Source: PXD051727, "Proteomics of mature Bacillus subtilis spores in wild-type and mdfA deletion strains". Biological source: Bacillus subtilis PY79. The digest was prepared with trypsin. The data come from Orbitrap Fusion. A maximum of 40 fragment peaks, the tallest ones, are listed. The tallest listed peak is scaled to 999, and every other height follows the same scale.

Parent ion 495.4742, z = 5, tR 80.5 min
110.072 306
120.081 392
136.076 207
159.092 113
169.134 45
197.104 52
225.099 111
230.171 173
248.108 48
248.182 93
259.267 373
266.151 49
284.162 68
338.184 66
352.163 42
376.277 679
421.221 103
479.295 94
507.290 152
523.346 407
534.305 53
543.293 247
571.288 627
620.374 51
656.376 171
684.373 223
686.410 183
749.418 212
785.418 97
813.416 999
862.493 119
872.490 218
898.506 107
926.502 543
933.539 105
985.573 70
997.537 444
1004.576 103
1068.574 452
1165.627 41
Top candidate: [+229.1629]-M[+15.9949]GHIELAAPVSHIWYFK[+229.1629]
Confidence: confident, 99%
Could also be: none found
Matched intensity: 91%; Source protein: DNA-directed RNA polymerase subunit beta' (rpoC, P37871); Residues: 92-108; Protein's organism: Bacillus subtilis; Observed mass: 2472.335 Da; Order taken from the database: M1-H3, V10-H12
Peak labels:
110.072 306 H immonium
120.081 392 F immonium
136.076 207 Y immonium
159.092 113 W immonium
169.134 45 none
197.104 52 int SH-CO
225.099 111 int SH
230.171 173 tag ion
248.108 48 none
248.182 93 none
259.267 373 none
266.151 49 int PVS-H2O
284.162 68 int PVS
338.184 66 int SHI
352.163 42 none
376.277 679 y1
421.221 103 int PVSH
479.295 94 none
507.290 152 b3-CH4SO
523.346 407 y2
534.305 53 int PVSHI
543.293 247 a3
571.288 627 b3
620.374 51 b4-CH4SO
656.376 171 a4
684.373 223 b4
686.410 183 y3
749.418 212 b5-CH4SO
785.418 97 a5
813.416 999 b5
862.493 119 none
872.490 218 y4
898.506 107 a6
926.502 543 b6
933.539 105 b7-CH4SO
985.573 70 y5
997.537 444 b7
1004.576 103 b8-CH4SO
1068.574 452 b8
1165.627 41 b9